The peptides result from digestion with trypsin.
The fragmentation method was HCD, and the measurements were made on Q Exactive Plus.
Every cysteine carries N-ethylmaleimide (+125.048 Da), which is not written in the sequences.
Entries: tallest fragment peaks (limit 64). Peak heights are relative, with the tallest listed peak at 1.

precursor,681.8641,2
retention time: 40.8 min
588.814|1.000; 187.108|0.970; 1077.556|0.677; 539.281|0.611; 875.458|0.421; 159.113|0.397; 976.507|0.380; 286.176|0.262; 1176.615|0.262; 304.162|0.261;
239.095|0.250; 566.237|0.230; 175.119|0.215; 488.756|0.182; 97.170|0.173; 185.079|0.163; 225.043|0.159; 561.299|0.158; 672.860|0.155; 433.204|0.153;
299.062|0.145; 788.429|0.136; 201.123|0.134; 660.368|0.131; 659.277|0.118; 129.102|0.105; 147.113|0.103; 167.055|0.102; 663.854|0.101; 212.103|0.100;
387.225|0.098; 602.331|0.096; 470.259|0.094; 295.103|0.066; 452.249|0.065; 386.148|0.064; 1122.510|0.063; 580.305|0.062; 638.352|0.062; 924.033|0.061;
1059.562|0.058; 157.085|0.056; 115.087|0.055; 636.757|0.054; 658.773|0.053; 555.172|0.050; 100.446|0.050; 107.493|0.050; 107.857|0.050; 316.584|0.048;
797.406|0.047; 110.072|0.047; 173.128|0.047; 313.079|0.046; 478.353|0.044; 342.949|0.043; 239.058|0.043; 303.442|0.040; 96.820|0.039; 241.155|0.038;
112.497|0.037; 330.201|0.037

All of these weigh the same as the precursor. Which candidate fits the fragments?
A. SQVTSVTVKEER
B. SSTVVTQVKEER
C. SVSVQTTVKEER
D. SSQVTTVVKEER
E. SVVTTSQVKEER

SVVTTSQVKEER, option E.

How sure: 0.99
Peaks accounted for: 588.814 is y_10++ | 187.108 is b_2 | 1077.556 is y_9 | 539.281 is y_9++ | 875.458 is y_7 | 159.113 is a_2 | 976.507 is y_8 | 286.176 is b_3 | 1176.615 is y_10 | 304.162 is y_2 | 175.119 is y_1 | 488.756 is y_8++ | 561.299 is y_4 | 672.860 is p-H2O++ | 433.204 is y_3 | 788.429 is y_6 | 201.123 is int VT | 660.368 is y_5 | 387.225 is b_4 | 470.259 is b_5-H2O | 580.305 is y_10-NH3++ | 638.352 is y_11++ | 1059.562 is b_10 | 173.128 is int VT-CO